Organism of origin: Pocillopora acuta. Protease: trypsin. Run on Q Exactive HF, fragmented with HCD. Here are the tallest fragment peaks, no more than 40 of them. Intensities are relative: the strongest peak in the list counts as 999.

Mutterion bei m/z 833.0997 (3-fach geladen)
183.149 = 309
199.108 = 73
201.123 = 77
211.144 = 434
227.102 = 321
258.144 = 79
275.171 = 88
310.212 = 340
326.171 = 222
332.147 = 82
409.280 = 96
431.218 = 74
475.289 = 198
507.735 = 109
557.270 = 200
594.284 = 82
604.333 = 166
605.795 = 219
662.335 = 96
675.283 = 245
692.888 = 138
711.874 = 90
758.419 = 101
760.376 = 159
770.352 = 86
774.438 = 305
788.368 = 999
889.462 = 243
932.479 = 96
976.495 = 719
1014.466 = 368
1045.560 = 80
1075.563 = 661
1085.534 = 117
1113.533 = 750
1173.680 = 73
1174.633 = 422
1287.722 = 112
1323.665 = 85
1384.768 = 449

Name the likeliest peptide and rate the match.
* GHHVDEIPEVPLVVSDGIESLQK (confidence 99%)

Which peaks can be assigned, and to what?
int IP-CO 183.149 | int PE-CO 199.108 | int SL 201.123 | int IP 211.144 | int PE 227.102 | y2-NH3 258.144 | y2 275.171 | int VPL 310.212 | int PEV 326.171 | b3 332.147 | int VPLV 409.280 | b4 431.218 | y4 475.289 | b9++ 507.735 | b10++ 557.270 | y5 604.333 | b11++ 605.795 | b12++ 662.335 | b6 675.283 | y13++ 692.888 | b13++ 711.874 | a7 760.376 | b7-H2O 770.352 | y7 774.438 | b7 788.368 | y8 889.462 | y9 976.495 | b9 1014.466 | y10 1075.563 | a10 1085.534 | b10 1113.533 | y11 1174.633 | y12 1287.722 | b12 1323.665 | y13 1384.768

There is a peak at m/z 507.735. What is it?
The peak at m/z 507.735 is the ion b9++, which here means the first 9 residues (GHHVDEIPE), charge 2+.

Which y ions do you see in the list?
y2, y4, y5, y7, y8, y9, y10, y11, y12 and y13.